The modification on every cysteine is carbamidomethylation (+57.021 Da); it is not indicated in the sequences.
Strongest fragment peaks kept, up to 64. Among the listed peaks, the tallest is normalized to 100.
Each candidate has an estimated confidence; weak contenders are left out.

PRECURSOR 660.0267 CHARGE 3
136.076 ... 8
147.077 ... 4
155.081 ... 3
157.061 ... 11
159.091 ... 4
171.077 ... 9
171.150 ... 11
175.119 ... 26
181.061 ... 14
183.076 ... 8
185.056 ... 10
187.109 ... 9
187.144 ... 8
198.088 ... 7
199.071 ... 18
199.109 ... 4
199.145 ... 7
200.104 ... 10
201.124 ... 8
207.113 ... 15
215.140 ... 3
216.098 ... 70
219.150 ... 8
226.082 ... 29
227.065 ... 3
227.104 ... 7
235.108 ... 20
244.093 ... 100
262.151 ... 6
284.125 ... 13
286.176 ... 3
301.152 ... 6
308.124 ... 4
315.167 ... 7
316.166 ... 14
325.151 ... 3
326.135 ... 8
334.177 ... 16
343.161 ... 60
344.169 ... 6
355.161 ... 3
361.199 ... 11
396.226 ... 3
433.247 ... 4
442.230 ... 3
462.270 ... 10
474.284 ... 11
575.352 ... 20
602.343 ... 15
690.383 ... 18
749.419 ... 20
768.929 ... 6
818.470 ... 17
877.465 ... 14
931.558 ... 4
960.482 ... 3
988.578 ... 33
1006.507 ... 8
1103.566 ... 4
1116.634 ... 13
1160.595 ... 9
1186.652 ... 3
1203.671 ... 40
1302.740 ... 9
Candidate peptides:
#1 NEVVSFVSQGLKDLSISR 99%
PTMs: none
Error: +2.6 ppm
Explained intensity: 72%
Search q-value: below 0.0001
Protein: Methionine--tRNA ligase (metG, A0AAJ5V8S7)
Position in protein: 199-216
Observed mass: 1977.058 Da
What each peak is: 171.150 int(VV-CO); 175.119 y1; 187.109 int(VS); 199.145 int(VV); 201.124 int(LS); 207.113 int(SF-CO); 216.098 a2; 226.082 b2-H2O; 227.065 b2-NH3; 235.108 int(SF); 244.093 b2; 262.151 y2; 286.176 int(VVS); 315.167 a3; 316.166 int(VSF-H2O); 325.151 b3-H2O; 326.135 b3-NH3; 334.177 int(VSF); 343.161 b3; 433.247 int(VVSF); 442.230 b4; 462.270 y4; 575.352 y5; 602.343 y11++; 690.383 y6; 768.929 y14++; 818.470 y7; 931.558 y8; 988.578 y9; 1116.634 y10; 1160.595 b11; 1186.652 y11-NH3; 1203.671 y11; 1302.740 y12
Likely co-fragmented peptide: AQTLEEFGPEQFQLWR (3+), giving 200.104 b2; 301.152 b3; 361.199 y2; 474.284 y3; 877.465 y6; 1006.507 y7; 1103.566 y8

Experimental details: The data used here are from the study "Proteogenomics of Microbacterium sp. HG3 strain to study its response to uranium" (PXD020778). Species sampled: Microbacterium sp. Experimental condition: strain: HG3. enzyme=trypsin. What were the spectra measured on? Q Exactive HF.